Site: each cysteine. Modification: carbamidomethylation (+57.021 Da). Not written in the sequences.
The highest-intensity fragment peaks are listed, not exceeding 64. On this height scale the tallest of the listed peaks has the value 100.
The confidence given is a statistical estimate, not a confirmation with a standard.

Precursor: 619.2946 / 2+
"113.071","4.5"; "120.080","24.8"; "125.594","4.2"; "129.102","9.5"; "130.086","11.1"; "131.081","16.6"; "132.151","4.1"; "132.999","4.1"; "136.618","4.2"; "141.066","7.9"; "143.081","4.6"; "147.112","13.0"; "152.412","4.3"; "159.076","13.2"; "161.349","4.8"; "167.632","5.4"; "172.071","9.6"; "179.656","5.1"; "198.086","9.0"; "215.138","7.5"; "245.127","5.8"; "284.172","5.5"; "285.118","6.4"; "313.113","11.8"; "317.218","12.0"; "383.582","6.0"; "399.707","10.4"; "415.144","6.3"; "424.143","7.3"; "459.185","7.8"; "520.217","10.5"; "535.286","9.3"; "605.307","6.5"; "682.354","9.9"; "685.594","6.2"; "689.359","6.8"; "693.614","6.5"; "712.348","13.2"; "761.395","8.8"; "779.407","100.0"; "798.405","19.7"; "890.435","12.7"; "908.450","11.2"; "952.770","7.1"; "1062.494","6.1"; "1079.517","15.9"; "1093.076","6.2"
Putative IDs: {"GTGNEPFW[+31.9898]GIK": "high, 90%"}
Chemical formula: C56H80N14O18
Mass error: -2.3 ppm
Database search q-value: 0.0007
Protein: DUF306 domain-containing protein (Fjoh_4623, A5FB06)
Fragment ions: y6 = 779.407; immonium F = 120.080; a2 = 131.081; y9 = 1079.517; b2 = 159.076; y1 = 147.112; y7-H2O = 890.435; y3 = 317.218; b4-NH3 = 313.113; y7 = 908.450; y1-NH3 = 130.086; int(PFW[+31.9898]G) = 520.217; y5 = 682.354; int(GN) = 172.071; y1-H2O = 129.102; y4 = 535.286; b3-H2O = 198.086; b2-H2O = 141.066; b5 = 459.185; y9-NH3 = 1062.494; int(PF) = 245.127

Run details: The sample originates from Flavobacterium johnsoniae UW101. Recorded for this sample: strain: UW101; extract: SDS-PAGE gel bands, trypsin digest. The protease used was trypsin. The instrument was Orbitrap Fusion Lumos.